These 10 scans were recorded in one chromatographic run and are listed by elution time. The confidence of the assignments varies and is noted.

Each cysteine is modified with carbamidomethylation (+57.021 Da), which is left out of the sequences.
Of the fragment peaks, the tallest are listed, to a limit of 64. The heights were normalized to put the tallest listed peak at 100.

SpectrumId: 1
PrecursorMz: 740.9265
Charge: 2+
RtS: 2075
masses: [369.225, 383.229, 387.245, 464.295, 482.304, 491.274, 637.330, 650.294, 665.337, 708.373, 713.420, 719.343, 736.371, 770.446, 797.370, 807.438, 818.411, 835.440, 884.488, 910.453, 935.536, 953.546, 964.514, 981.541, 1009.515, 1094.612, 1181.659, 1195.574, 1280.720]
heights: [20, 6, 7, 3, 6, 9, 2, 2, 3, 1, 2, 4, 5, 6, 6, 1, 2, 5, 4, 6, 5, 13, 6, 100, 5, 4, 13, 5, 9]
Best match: TVVSIPNGPS(+27.99)ALAVK (confidence 80%)
Peak identities: 713.420 y7, 770.446 y8, 884.488 y9, 981.541 y10, 491.274 y10(2+), 1181.659 y12, 1280.720 y13, 964.514 y10-NH3, 482.304 b5-H2O

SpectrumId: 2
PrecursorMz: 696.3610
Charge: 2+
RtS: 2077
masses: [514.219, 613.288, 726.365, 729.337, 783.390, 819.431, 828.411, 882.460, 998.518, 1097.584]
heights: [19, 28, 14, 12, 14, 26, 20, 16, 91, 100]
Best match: SKPETGEVIGVFE (confidence 85%)
Mods: none | Error: +6.8 ppm | Peptide ends: one end was not made by the enzyme | Stretches of unproven order: S1-E7, I9-G10, F12-E13
Peak identities: 729.337 b7, 828.411 b8, 998.518 b10, 1097.584 b11

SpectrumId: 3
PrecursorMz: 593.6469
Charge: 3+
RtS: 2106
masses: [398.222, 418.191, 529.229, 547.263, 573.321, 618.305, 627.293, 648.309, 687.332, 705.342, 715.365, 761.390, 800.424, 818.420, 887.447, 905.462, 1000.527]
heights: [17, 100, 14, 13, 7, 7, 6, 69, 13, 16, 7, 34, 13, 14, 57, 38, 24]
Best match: IFHYGSISLITE(+14.02)PCK (confidence 85%)
Mods: methylation on E12 | Error: +6.5 ppm | Stretches of unproven order: I1-H3, Y4-G5, E12-K15
Peak identities: 547.263 y4, 648.309 y5, 761.390 y6, 398.222 b3, 618.305 b5, 705.342 b6, 818.420 b7, 905.462 b8, 687.332 b6-H2O, 800.424 b7-H2O, 887.447 b8-H2O, 1000.527 b9-H2O

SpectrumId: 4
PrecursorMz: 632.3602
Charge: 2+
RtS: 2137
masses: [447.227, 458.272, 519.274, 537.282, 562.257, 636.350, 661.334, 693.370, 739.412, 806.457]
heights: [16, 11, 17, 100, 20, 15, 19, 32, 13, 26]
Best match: ATTALLGVPLGHN (confidence 90%)
Mods: none | Error: +6.0 ppm | Peptide ends: one end was not made by the enzyme | Stretches of unproven order: A1-L5, P9-N13
Peak identities: 537.282 y5, 636.350 y6, 693.370 y7, 806.457 y8

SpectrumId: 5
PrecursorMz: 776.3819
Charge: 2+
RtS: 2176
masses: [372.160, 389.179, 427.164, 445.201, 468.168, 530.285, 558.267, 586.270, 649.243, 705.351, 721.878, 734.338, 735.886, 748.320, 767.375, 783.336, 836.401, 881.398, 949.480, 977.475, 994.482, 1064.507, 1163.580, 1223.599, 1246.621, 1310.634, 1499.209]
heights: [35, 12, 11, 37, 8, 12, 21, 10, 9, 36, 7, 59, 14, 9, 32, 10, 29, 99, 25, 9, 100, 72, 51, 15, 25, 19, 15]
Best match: QLM(+15.99)VDLMSTVENR (confidence 90%)
Mods: oxidation on M3 | Error: +3.9 ppm | Stretches of unproven order: Q1-M3, S8-R13
Peak identities: 705.351 y6, 836.401 y7, 949.480 y8, 1064.507 y9, 1163.580 y10, 389.179 b3, 1246.621 y11-CH4SO, 372.160 b3-NH3, 767.375 prec-H2O(2+)

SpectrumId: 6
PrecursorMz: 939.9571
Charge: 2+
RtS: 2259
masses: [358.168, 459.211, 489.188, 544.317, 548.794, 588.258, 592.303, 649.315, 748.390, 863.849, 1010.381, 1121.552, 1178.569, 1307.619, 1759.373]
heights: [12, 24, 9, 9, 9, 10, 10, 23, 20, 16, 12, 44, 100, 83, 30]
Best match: TLDEIEGPFEVGSDGSVK (confidence 90%)
Mods: none | Error: +5.4 ppm | Peptide ends: one end was not made by the enzyme | Stretches of unproven order: T1-E4, P8-E10, S13-K18
Peak identities: 592.303 y6, 649.315 y7, 748.390 y8, 1121.552 y11, 1178.569 y12, 1307.619 y13, 459.211 b4

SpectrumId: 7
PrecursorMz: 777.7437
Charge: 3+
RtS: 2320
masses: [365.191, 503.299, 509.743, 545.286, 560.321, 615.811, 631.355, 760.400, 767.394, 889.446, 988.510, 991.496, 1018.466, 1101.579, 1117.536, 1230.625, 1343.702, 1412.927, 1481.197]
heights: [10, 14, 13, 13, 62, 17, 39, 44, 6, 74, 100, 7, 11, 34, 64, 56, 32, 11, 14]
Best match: LKPW(+31.99)DM(+15.99)AAGVLIVEEAGGAVTR (confidence 30%)
Peak identities: 503.299 y5, 560.321 y6, 631.355 y7, 760.400 y8, 889.446 y9, 988.510 y10, 1101.579 y11, 1018.466 b9, 509.743 b9(2+), 1117.536 b10, 1230.625 b11, 615.811 b11(2+), 1343.702 b12

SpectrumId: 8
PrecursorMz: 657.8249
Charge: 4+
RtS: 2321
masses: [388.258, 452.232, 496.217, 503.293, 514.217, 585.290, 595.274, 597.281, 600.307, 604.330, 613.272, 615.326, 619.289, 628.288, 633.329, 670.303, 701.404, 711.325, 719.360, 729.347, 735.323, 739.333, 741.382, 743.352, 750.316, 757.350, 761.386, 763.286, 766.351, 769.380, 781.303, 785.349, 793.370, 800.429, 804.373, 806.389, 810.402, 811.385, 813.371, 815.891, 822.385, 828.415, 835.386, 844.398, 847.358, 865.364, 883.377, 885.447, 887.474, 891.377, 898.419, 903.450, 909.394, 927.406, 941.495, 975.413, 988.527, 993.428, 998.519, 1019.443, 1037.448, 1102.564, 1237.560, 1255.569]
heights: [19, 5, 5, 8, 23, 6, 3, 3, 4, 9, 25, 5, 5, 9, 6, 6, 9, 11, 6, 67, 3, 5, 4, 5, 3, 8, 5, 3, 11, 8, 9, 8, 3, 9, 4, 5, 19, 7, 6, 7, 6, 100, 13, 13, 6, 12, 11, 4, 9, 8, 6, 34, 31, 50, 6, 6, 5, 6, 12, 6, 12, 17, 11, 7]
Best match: unidentified

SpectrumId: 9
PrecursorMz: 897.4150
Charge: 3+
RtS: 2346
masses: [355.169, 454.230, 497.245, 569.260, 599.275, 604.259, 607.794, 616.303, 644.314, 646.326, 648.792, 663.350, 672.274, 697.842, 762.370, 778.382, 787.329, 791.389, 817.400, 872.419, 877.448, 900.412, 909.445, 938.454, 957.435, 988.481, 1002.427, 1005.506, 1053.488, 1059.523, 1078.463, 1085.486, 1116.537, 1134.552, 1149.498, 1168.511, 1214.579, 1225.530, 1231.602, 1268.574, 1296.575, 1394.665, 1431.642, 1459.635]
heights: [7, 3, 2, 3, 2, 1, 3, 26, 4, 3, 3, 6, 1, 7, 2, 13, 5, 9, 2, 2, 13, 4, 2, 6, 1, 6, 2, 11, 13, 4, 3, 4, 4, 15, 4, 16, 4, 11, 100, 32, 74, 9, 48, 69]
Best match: GGRPEFFFDDGAYPEQVDW(+31.99)IGQK (confidence 85%)
Mods: dioxidation on W19 | Error: +5.5 ppm | Stretches of unproven order: G1-E5, W19-K23
Peak identities: 663.350 y5, 778.382 y6, 877.448 y7, 1005.506 y8, 1134.552 y9, 1231.602 y10, 616.303 y10(2+), 1394.665 y11, 697.842 y11(2+), 497.245 b5, 644.314 b6, 791.389 b7, 938.454 b8, 1053.488 b9, 1168.511 b10, 1225.530 b11, 1296.575 b12, 648.792 b12(2+), 1459.635 b13, 646.326 y5-NH3, 988.481 y8-NH3, 1116.537 y9-H2O, 1214.579 y10-NH3, 607.794 y10-NH3(2+), 604.259 b11-H2O(2+), 1268.574 a12, 1431.642 a13, 454.230 internal-PEQV, 569.260 internal-PEQVD, 787.329 internal-PEQVDW(+31.99)

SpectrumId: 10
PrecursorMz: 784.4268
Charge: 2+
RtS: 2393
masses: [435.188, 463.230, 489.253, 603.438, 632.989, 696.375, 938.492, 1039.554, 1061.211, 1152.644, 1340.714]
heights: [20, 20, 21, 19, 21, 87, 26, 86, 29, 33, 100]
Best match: VQSTITELPFFASK (confidence 90%)
Mods: none | Error: +6.2 ppm | Peptide ends: one end was not made by the enzyme | Stretches of unproven order: V1-Q2, S3-T4, E7-L8, P9-K14
Peak identities: 696.375 y6, 938.492 y8, 1039.554 y9, 1152.644 y10, 1340.714 y12

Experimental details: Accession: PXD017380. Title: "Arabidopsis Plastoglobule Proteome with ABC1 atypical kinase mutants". Sample: Arabidopsis thaliana. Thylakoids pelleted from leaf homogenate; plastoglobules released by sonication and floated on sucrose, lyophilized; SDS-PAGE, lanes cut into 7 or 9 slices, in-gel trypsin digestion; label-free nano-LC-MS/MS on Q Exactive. The sample: strain: Col-0; time: 2.5 weeks growth; medium: soil, 16 hour photoperiod. The digesting enzyme was trypsin. Instrument used: Q Exactive.